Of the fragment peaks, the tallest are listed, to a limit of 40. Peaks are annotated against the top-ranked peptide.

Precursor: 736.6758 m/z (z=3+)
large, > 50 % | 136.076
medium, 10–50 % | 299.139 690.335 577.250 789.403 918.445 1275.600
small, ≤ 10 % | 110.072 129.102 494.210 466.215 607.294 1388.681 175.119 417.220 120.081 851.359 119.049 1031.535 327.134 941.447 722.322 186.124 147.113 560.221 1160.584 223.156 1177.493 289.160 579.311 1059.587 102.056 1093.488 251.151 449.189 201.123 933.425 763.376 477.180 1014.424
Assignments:
* 175.119 = y1
* 289.160 = y2
* 417.220 = y3
* 577.250 = y4
* 690.335 = y5
* 789.403 = y6
* 918.445 = y7
* 1031.535 = y8
* 1275.600 = y10
* 1388.681 = y11
* 763.376 = y12²⁺
* 941.447 = y16²⁺
* 327.134 = b2
* 933.425 = b8
* 1177.493 = b10
* 560.221 = y4-NH3
* 299.139 = a2
* 223.156 = internal HI-CO
* 251.151 = internal HI
* 102.056 = imm. E
* 110.072 = imm. H
* 136.076 = imm. Y
Call: YYGGNQHIDEIEVLC[Carbamidomethyl]QNR
Certainty: 0.99
Modifications: carbamidomethylation on C15 | Formula: C94H142N28O32S | Calculated mass: 2207.0066 Da | Mass error: -0.5 ppm | Source protein: Serine hydroxymethyltransferase, cytosolic (for, P34898) | Precursor neutral mass: 2207.006 Da

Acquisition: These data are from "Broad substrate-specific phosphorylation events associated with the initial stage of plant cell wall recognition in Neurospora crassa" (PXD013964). Taxon: Neurospora crassa. Enzymatic digestion was performed using trypsin. Which instrument? Q Exactive.